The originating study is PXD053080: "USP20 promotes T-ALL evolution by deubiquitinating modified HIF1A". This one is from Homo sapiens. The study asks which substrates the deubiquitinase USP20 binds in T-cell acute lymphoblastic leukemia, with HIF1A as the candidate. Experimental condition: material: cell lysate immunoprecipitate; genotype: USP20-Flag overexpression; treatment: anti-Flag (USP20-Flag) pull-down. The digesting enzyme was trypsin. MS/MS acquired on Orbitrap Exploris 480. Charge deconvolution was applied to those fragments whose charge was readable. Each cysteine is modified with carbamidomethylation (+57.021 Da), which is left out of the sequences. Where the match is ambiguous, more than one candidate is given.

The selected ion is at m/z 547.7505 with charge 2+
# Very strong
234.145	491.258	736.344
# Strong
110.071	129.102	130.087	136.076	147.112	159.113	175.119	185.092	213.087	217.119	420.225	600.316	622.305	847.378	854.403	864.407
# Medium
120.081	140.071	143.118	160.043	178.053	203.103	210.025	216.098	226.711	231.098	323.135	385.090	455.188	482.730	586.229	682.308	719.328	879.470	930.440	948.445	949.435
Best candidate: ETQNMAWSK, firm, 99%
Mods: none
Error: +0.2 ppm
Matched intensity: 54%
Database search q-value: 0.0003
Order not shown by the fragments: E1-T2
Fragment annotation: y1-H2O (129.102), y1-NH3 (130.087), y1 (147.112), a2 (203.103), b2-H2O (213.087), y2-NH3 (217.119), b2 (231.098), y2 (234.145), y3 (420.225), b4-H2O (455.188), y4 (491.258), b5-H2O (586.229), y5 (622.305), y6-NH3 (719.328), y6 (736.344), y7-NH3 (847.378), y7 (864.407)